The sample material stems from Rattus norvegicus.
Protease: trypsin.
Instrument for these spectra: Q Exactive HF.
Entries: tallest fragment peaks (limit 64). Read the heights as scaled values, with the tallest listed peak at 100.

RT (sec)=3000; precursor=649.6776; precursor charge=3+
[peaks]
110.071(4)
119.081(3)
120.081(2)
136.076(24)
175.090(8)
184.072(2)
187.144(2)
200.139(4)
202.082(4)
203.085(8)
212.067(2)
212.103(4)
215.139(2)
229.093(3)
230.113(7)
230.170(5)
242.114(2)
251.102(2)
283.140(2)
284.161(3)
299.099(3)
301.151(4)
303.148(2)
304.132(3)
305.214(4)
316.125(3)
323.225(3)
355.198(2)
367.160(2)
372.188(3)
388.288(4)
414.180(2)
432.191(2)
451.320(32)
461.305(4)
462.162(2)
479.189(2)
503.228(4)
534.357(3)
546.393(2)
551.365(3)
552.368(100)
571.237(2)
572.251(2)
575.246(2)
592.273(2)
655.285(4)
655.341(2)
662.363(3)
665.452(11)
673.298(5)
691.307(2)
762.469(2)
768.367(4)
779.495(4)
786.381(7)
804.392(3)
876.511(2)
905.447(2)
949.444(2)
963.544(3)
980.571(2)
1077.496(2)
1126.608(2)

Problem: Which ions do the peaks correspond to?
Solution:
m/z 451.320: y1
m/z 552.368: y2
m/z 665.452: y3
m/z 779.495: y4
m/z 980.571: y6
m/z 203.085: b2
m/z 304.132: b3
m/z 432.191: b4
m/z 503.228: b5
m/z 691.307: b7
m/z 804.392: b8
m/z 534.357: y2-H2O
m/z 762.469: y4-NH3
m/z 876.511: y5-NH3
m/z 963.544: y6-NH3
m/z 1126.608: y7-NH3
m/z 414.180: b4-H2O
m/z 572.251: b6-H2O
m/z 673.298: b7-H2O
m/z 786.381: b8-H2O
m/z 949.444: b9-H2O
m/z 175.090: a2
m/z 184.072: int(SN-H2O)
m/z 187.144: int(TL-CO)
m/z 202.082: int(SN)
m/z 212.103: int(TQ-H2O)
m/z 215.139: int(TL)
m/z 229.093: int(NN)
m/z 230.113: int(TQ)
m/z 251.102: int(YS)
m/z 283.140: int(ATQ-H2O)
m/z 301.151: int(ATQ)
m/z 316.125: int(SNN)
m/z 372.188: int(ATQA)
m/z 479.189: int(YSNN)
m/z 136.076: Y immonium
m/z 305.214: intact tag

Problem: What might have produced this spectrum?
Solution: MATQASTLYSNNITK(+304.21)
Assignment confidence: 99%

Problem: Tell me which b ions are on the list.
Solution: b2, b3, b4, b5, b7 and b8.

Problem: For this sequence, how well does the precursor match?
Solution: The error is +0.3 ppm relative to the theoretical m/z of 649.6774.

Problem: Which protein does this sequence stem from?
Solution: proton-translocating NAD(P)(+) transhydrogenase (Nnt, A0A8I6A0P0), residues 435 to 449.